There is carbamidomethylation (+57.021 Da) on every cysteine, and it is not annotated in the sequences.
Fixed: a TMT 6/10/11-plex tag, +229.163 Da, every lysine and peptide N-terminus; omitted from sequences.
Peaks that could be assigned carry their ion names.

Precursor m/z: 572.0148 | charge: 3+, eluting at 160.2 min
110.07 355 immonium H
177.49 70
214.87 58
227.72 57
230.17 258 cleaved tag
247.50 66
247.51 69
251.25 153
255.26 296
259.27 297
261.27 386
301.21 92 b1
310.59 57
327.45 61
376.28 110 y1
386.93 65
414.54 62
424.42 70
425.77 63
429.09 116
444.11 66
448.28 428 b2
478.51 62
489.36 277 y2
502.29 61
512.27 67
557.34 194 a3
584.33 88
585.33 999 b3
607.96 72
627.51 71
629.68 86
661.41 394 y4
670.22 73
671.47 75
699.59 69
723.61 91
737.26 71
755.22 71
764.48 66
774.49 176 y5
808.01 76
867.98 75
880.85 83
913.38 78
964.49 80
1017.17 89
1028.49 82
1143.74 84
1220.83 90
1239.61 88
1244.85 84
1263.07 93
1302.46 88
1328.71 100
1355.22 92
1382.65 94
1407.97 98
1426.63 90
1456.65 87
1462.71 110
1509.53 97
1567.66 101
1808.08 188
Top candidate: AFHLLEIGDLK
Confidence in the match: confident
Modified residues: only the fixed ones | Elemental formula: C75[13C]8H134N16[15N]2O20 | Theoretical neutral mass: 1713.0231 Da | Precursor error: -0.3 ppm | Explained intensity: 39% | Backbone bonds with an ion: 7 of 10 | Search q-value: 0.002 | Protein: Fucokinase (MGAL_10B040793, A0A8B6H0N6) | Residues: 652-662 | Species: Mytilus galloprovincialis | Stretches of unproven order: L4-E6, G8-D9

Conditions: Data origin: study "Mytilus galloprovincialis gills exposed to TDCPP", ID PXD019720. The biological material was derived from Mytilus galloprovincialis. Recorded for this sample: run type: fraction series; material: gills; mixed conditions: control, solvent control (acetone) and TDCPP 10 µg/L at 7 and 28 days; extract: high pH reversed-phase peptide fraction; fraction: fraction 6. Peptides were produced with trypsin as the protease. Note that the instrument was LTQ Orbitrap Elite.